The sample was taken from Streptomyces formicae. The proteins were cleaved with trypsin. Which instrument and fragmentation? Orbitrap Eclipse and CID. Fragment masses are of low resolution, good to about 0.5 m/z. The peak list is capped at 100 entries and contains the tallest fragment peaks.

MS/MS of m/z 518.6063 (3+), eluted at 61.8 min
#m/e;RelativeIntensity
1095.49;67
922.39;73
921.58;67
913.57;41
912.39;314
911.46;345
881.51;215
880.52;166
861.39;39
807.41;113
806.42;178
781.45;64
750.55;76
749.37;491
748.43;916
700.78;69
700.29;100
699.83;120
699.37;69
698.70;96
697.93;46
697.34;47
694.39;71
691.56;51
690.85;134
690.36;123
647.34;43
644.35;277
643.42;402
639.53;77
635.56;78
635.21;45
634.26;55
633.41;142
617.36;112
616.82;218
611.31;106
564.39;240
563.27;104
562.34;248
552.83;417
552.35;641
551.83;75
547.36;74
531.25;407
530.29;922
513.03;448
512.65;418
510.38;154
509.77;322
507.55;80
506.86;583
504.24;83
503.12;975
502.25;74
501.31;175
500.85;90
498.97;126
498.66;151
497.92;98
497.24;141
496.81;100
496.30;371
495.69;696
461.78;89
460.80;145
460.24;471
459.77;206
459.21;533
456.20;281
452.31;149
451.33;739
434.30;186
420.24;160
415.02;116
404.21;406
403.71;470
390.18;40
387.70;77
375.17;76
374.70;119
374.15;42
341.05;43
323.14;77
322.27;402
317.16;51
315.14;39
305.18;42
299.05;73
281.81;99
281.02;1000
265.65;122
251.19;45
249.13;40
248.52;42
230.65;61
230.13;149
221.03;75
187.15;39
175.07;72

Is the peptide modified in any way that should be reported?
Yes. On the peptide: a TMTpro tag on the N-terminus.

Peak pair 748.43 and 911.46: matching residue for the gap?
Gap 163.03: tyrosine (Y), residue mass 163.06.

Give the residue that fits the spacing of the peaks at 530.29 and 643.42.
Gap of 113.13 observed, consistent with residue mass 113.08 for leucine or isoleucine (L/I).

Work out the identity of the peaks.
530.29 y4, 748.43 b4, 459.21 y3, 749.37 b4 13C, 403.71 y6(2+), 531.25 y4 13C, 643.42 y5, 322.27 y2 or y5(2+), 911.46 b5, 456.20 b5(2+), 562.34 b2, 616.82 b8(2+), 434.30 b1, 806.42 y6, 230.13 y3(2+), 633.41 b3, 690.85 b9(2+), 265.65 y4(2+), 807.41 y6 13C, 563.27 b2 13C, 175.07 y1, 921.58 y7, 1095.49 b7, 634.26 b3 13C, 305.18 y2-NH3

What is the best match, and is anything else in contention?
{"(+304.21)-EQADYLAHFR": "99%"}

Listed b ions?
b1, b2, b3, b4, b5, b7, b8 and b9.